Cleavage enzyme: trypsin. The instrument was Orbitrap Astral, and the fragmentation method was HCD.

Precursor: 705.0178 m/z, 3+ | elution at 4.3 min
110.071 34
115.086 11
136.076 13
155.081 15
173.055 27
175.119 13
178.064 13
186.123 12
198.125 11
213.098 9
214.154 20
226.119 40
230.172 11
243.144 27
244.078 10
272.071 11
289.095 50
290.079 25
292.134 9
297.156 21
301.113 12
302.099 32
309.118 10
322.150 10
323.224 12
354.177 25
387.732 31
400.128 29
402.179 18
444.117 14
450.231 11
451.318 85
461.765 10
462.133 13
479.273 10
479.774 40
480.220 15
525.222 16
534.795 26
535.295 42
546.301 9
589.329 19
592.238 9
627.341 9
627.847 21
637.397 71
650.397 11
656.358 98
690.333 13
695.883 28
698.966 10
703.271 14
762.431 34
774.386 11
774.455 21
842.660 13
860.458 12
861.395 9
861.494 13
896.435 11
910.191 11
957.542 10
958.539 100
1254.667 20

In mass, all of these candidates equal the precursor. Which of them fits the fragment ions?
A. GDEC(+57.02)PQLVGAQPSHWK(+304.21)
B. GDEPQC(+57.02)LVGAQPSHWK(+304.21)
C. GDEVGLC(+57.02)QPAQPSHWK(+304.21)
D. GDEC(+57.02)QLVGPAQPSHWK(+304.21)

D fits best.

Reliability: very high, 99%
Fragment annotation: imm H at 110.071; internal GP at 155.081; b2 at 173.055; internal QP-CO at 198.125; internal QP at 226.119; internal EC(+57.02)-H2O at 272.071; internal C(+57.02)Q at 289.095; internal EC(+57.02) at 290.079; internal PAQ at 297.156; b3 at 302.099; internal PSH at 322.150; internal GPAQ at 354.177; y3^2+ at 387.732; internal C(+57.02)QL at 402.179; b4-H2O at 444.117; y1 at 451.318; y5^2+ at 479.774; y6-H2O^2+ at 534.795; y6-NH3^2+ at 535.295; y8^2+ at 627.847; y2 at 637.397; y9^2+ at 656.358; b6 at 703.271; y11^2+ at 762.431; y3 at 774.455; y4 at 861.494; y5 at 958.539